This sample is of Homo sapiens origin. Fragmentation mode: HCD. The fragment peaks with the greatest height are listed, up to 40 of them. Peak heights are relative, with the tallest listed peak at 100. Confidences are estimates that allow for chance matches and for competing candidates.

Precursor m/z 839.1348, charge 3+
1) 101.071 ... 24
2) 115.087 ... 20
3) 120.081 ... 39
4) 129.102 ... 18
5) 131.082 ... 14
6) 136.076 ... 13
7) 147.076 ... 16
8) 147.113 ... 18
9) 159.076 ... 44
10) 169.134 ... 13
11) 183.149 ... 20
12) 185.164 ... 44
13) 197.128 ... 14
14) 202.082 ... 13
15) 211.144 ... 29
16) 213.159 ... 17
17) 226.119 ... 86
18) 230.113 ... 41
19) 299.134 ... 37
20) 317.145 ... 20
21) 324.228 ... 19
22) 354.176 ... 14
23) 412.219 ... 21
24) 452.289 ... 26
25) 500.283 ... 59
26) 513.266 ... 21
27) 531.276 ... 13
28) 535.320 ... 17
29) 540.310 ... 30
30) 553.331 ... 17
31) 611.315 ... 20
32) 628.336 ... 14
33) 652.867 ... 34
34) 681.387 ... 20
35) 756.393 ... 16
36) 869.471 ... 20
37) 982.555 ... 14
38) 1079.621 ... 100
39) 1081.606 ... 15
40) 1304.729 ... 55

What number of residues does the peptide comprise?
Length: 23 residues.

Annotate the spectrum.
101.071 imm(Q), 129.102 y1-H2O, 131.082 a2, 147.113 y1, 159.076 b2, 183.149 int. PL-CO, 211.144 int. PL, 226.119 int. QP, 230.113 b3, 299.134 b4-H2O, 317.145 b4, 324.228 int. PLL, 354.176 int. QPQ, 412.219 b5-H2O, 452.289 int. PLLQ, 500.283 y4, 513.266 b6-H2O, 531.276 b6, 540.310 y9++, 553.331 int. PLLQT, 611.315 y5-NH3, 628.336 b7, 652.867 y11++, 681.387 int. PLLQTQ, 756.393 y6, 869.471 y7, 982.555 b10, 1079.621 y9, 1304.729 y11

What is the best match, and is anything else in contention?
SAASITPLLQTQPQPLLQQPQQK 0.99

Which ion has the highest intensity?
Ion: y9. m/z: 1079.621. Corresponds to the last 9 residues (PLLQQPQQK), charge 1+.